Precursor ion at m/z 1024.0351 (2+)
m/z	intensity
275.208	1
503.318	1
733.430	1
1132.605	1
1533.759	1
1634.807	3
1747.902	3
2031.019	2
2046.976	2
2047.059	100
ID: WLITNSAEGGGLDMVIDKK
Probability: 0.90
Formula: C90H147N23O29S; Monoisotopic mass: 2046.0456 Da; Error: +4.9 ppm; Backbone bonds with an ion: 7 of 18; Observed mass: 2046.056 Da
Peak labels: 275.208 -> y2, 503.318 -> y4, 733.430 -> y6, 1132.605 -> y11, 1533.759 -> y15, 1634.807 -> y16, 1747.902 -> y17, 2047.059 -> precursor

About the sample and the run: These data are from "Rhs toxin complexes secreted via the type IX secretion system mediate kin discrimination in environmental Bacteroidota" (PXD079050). The sample was prepared from Chryseobacterium nematophagum. The sample: material: culture supernatant (secreted proteins); time: overnight culture; extract: TCA precipitation. Proteins were cut into peptides with trypsin. The mass spectrometer was timsTOF HT.